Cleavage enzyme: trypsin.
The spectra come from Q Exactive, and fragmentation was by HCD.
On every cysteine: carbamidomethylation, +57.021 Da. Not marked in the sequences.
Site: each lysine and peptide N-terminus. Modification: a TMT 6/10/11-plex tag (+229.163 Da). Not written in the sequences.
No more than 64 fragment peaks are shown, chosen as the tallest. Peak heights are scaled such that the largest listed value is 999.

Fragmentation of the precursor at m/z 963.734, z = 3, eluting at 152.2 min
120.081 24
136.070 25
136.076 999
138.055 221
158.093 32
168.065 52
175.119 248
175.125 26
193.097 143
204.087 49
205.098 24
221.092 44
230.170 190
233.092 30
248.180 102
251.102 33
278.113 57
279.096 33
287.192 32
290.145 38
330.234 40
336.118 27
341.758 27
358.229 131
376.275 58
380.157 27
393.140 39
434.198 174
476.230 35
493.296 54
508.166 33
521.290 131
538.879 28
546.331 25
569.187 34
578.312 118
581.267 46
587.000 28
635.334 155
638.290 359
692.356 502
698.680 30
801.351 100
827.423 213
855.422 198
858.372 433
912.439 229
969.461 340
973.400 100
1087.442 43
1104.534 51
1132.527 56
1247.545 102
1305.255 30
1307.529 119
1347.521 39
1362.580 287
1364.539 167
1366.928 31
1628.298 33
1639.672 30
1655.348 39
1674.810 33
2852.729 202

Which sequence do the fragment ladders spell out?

Neutral precursor mass: 2888.180 Da, from m/z 963.734 at charge 3+.

y ladder, read from the C-terminal end, beginning with water plus a proton (19.018):
y1 175.119: +156.101 = R
y2 290.145: +115.026 = D
y4 434.198: +144.053 = perhaps G + S (order unknown)
y5 581.267: +147.069 = F
y6 638.290: +57.023 = G
y7 801.351: +163.061 = Y
y8 858.372: +57.021 = G
y9 973.400: +115.028 = D
y10 1087.442: +114.042 = N
y12 1307.529: +220.087 = perhaps G + Y (order unknown)
y13 1364.539: +57.010 = G
From the last y ion to the intact peptide (MH+): 1524.65 = a gap that this step does not resolve

Reading the b ions from the N-terminus, with a proton (1.007) as the start:
b1 287.192: +286.185 = G with the terminal +229.16
b2 358.229: +71.037 = A
b3 521.290: +163.061 = Y
b4 578.312: +57.022 = G
b5 635.334: +57.022 = G
b6 692.356: +57.022 = G
b7 855.422: +163.066 = Y
b8 912.439: +57.017 = G
b9 969.461: +57.022 = G
b10 1132.527: +163.066 = Y
b11 1247.545: +115.018 = D
b12 1362.580: +115.035 = D
b? 1639.672: +277.092 = perhaps N + Y (order unknown)

b 1362.580 plus y 1364.539 differs from the neutral mass plus two protons by 163.08 = Y
b 1639.672 plus y 1307.529 differs from the neutral mass plus two protons by 57.01 = G
b 1639.672 plus y 1087.442 differs from the neutral mass plus two protons by 163.08 = Y

These steps get as far as GAYGGGYGGYDDYGGYNDGYGF(144.053 Da)DR, leaving the gaps open.

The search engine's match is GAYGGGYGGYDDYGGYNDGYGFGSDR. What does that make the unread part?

- GS: calculated 144.053, observed 144.053
Peptide mass: 2888.179 Da (calculated).

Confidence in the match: 99%
Interpreted peaks:
- y1 +R, 175.119
- y2 +D, 290.145
- y4 +GS, 434.198
- y5 +F, 581.267
- y6 +G, 638.290
- y7 +Y, 801.351
- y8 +G, 858.372
- y9 +D, 973.400
- y10 +N, 1087.442
- y12 +GY, 1307.529
- y13 +G, 1364.539
- b1 +G, 287.192
- b2 +A, 358.229
- b3 +Y, 521.290
- b4 +G, 578.312
- b5 +G, 635.334
- b6 +G, 692.356
- b7 +Y, 855.422
- b8 +G, 912.439
- b9 +G, 969.461
- b10 +Y, 1132.527
- b11 +D, 1247.545
- b12 +D, 1362.580
- b15 +YGG, 1639.672
- y1-NH3, 158.093
- y13-NH3, 1347.521
- a2, 330.234
- a3, 493.296
- a7, 827.423
- a10, 1104.534
- int YG-CO, 193.097
- int GF, 205.098
- int YG, 221.092
- int YD-CO, 251.102
- int YN, 278.113
- int YD, 279.096
- int GYD, 336.118
- int YND, 393.140
- immonium F, 120.081
- immonium Y, 136.076
- whole tag, 230.170